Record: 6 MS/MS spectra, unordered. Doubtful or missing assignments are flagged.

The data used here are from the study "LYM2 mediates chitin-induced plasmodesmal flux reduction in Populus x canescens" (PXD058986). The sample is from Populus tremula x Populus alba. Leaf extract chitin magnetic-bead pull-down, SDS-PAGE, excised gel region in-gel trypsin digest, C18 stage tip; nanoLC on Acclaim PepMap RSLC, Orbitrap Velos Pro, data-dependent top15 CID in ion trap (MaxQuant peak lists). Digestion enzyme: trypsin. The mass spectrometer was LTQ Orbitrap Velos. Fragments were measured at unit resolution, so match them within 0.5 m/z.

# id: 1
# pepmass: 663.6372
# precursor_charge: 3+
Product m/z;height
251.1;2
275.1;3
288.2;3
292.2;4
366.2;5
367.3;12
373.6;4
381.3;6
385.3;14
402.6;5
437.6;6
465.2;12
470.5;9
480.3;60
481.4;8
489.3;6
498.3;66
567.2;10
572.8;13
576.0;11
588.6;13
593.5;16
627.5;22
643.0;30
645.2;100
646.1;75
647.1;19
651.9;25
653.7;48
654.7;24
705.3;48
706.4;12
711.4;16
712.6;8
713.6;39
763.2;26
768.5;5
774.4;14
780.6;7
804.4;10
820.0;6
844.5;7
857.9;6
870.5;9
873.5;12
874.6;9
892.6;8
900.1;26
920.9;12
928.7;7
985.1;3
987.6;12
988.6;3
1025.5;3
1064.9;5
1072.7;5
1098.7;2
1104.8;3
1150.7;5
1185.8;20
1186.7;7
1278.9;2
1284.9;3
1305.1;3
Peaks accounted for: 465.2 y4 | 711.4 y6 +FV | 774.4 b8 | 873.5 b9 +V | 437.6 b9(2+) | 987.6 b10 +N | 1150.7 b11 +Y | 576.0 b11(2+) | 1278.9 b12 +Q | 713.6 b13(2+) +F | 763.2 b14(2+) +V | 820.0 b15(2+) +N | 900.1 b16(2+) +C(+57.02) | 928.7 b17(2+) +G | 988.6 b10 13C
Sequence: GN(-17.03)AQGHLIVNYQFVNC(+57.02)GD
Conf.: low, 50%
Runners-up: GNAQ(-17.03)GHLIVNYQFVNC(+57.02)GD, very low, 15%
Localization is not certain.

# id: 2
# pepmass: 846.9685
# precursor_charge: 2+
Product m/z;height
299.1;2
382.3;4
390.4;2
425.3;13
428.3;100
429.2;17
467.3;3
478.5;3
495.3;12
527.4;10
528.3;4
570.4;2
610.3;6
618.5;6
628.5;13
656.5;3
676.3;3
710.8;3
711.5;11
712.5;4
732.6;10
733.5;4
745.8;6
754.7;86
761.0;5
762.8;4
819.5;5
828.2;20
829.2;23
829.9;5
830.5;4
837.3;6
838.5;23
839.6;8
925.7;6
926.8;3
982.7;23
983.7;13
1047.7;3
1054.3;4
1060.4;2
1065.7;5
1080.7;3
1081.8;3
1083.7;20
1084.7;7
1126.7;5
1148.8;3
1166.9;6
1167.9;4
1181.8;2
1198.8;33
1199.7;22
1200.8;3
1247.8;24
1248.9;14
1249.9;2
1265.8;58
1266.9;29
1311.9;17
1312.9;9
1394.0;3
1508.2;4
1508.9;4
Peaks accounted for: 428.3 y4 | 527.4 y5 +V | 628.5 y6 +T | 925.7 y9 +SPI | 982.7 y10 +G | 1083.7 y11 +T | 1198.8 y12 +N(+0.98) | 1311.9 y13 +L | 656.5 y13(2+) | 754.7 y15(2+) +PV | 382.3 b4 | 495.3 b5 +L | 711.5 b7 +N(+0.98)T | 1166.9 b12 | 1265.8 b13 +V | 1181.8 y12-NH3 | 1394.0 y14-NH3 | 478.5 b5-NH3 | 1047.7 b11-H2O | 1148.8 b12-H2O | 1247.8 b13-H2O | 467.3 a5 | 429.2 y4 13C | 528.3 y5 13C | 712.5 b7 13C | 926.8 y9 13C | 983.7 y10 13C | 1084.7 y11 13C | 1167.9 b12 13C | 1199.7 y12 13C | 1248.9 b13-H2O 13C | 1266.9 b13 13C | 1312.9 y13 13C
Sequence: GQPVLN(+0.98)TGSPITVPVGR
Conf.: very high, 99%
Theoretical neutral mass: 1691.9206 Da

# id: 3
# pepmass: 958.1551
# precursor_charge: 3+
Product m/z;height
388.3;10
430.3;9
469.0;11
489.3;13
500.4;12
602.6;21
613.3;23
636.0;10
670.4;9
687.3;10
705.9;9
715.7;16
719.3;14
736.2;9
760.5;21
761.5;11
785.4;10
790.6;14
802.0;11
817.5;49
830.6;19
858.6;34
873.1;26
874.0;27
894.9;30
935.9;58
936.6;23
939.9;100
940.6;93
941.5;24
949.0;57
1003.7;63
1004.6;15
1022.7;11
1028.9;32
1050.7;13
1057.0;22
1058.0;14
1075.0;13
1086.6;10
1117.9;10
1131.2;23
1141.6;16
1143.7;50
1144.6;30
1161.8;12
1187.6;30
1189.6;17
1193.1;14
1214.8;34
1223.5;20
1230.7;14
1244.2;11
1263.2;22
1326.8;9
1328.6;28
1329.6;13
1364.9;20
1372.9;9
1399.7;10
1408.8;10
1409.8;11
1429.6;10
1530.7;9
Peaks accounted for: nothing assigned
Sequence: no reliable match

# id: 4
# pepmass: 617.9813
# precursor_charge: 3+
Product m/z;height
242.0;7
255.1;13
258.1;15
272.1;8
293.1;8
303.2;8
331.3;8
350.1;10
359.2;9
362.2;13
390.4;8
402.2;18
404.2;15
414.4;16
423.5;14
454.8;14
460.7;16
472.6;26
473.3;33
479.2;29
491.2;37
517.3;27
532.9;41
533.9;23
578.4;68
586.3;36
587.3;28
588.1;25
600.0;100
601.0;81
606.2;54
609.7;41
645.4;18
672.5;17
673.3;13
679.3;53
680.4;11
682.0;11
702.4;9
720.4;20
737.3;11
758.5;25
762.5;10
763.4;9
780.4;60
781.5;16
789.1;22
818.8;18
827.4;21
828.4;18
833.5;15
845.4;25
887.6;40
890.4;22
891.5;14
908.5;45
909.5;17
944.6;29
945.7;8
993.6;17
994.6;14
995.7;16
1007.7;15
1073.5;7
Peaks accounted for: 362.2 y3 +NTK | 491.2 y4 +E | 578.4 y5 +S | 679.3 y6 +T | 780.4 y7 +T | 908.5 y8 +Q | 454.8 y8(2+) | 258.1 b2 +(+57.02)-LS | 473.3 b4 +SQ | 586.3 b5 +I | 845.4 b8 +STA | 423.5 b8(2+) | 944.6 b9 +V | 331.3 y6-H2O(2+) | 827.4 b8-H2O | 414.4 b8-H2O(2+) | 672.5 b13-H2O(2+) | 645.4 a6 | 680.4 y6 13C | 781.5 y7 13C | 909.5 y8 13C | 945.7 b9 13C
Sequence: (+57.02)-LSSQISTAVQTTSENTK
Conf.: very low, 35%
Runners-up: (+57.02)-LSSQLSTAVQTTSENTK, very low, 35%
These differ only by I and L, which have the same mass.

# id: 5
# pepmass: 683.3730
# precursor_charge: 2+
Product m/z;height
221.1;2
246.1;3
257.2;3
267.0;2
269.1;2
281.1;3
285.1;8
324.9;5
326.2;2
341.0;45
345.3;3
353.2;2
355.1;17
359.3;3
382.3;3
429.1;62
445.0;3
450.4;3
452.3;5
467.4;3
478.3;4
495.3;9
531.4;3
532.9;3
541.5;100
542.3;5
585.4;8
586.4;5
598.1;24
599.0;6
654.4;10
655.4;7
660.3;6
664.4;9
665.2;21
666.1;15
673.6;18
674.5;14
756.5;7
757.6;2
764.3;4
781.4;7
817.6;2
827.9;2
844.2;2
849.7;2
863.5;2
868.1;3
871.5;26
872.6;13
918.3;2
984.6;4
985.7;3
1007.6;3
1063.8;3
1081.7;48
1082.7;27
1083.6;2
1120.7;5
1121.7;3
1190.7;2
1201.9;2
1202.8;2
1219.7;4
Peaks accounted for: 246.1 y2 +VK | 359.3 y3 +I | 585.4 y5 +PE | 756.5 y7 +GN | 871.5 y8 +N(+0.98) | 984.6 y9 +L | 1081.7 y10 +P | 541.5 y10(2+) | 598.1 y11(2+) +L | 382.3 b4 | 495.3 b5 +L | 781.4 b8 +N(+0.98)GN | 1007.6 b10 +PE | 1120.7 b11 +I | 1219.7 b12 +V | 478.3 b5-NH3 | 257.2 a3 | 467.4 a5 | 757.6 y7 13C | 872.6 y8 13C | 985.7 y9 13C | 1082.7 y10 13C | 1121.7 b11 13C
Sequence: GNLPLN(+0.98)GNPEIVK
Conf.: moderate, 80%
Runners-up: GNLPLNGN(+0.98)PEIVK, very low, 15%
Localization is not certain.

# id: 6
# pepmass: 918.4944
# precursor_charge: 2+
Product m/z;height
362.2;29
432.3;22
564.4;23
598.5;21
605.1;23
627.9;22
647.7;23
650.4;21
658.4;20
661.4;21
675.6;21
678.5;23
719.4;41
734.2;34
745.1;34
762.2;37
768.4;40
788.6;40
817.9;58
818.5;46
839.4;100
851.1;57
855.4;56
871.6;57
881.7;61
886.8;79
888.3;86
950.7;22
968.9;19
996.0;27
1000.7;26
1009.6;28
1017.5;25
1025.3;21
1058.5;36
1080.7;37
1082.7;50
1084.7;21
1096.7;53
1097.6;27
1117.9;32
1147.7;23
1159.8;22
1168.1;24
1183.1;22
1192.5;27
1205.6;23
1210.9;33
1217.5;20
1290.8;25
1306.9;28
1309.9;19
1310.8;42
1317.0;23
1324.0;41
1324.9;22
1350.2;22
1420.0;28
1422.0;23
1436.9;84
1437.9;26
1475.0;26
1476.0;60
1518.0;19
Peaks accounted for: 362.2 y4 | 817.9 y9 | 968.9 y10 +E(+21.98) | 1096.7 y11 +Q | 1324.0 y13 +NI | 1436.9 y14 +L | 1147.7 b11 | 1475.0 b14 +TLL | 950.7 y10-H2O | 1306.9 y13-NH3 | 1420.0 y14-NH3 | 1518.0 y15-H2O | 1097.6 y11 13C | 1324.9 y13 13C | 1437.9 y14 13C
Sequence: SNVVLNIQEGATLLGGTK with a sodium ion in place of a proton (+21.982 Da); the site is not settled
Conf.: high, 90%